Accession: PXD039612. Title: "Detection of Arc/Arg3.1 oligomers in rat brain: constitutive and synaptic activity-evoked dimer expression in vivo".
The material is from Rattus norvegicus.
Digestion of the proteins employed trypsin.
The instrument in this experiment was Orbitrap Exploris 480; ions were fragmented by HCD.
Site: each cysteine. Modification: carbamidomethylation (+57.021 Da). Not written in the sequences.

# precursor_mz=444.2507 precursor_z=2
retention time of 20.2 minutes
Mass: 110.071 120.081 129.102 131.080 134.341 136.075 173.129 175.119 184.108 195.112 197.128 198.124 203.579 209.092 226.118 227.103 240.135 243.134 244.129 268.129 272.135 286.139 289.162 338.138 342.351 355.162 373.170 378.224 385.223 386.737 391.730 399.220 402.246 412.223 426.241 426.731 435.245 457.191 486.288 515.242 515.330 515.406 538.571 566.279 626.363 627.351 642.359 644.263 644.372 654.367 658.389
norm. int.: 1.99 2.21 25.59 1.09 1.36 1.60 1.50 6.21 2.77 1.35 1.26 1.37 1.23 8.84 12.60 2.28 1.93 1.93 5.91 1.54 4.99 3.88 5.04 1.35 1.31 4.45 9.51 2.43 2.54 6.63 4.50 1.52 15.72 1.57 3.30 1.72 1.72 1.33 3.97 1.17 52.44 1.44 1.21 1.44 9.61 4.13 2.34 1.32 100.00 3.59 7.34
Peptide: DKELINR (near certain)
Mods: none; Molecular formula: C37H66N12O13; Explained intensity: 71%; Precursor neutral mass: 886.487 Da
Assigned peaks:
175.119,y1
226.118,b2-H2O
227.103,b2-NH3
243.134,internal-EL
244.129,b2
272.135,y2-NH3
289.162,y2
355.162,b3-H2O
373.170,b3
378.224,y6-NH3++
385.223,y3-NH3
386.737,y6++
402.246,y3
435.245,precursor-H2O++
515.330,y4
626.363,y5-H2O
627.351,y5-NH3
644.372,y5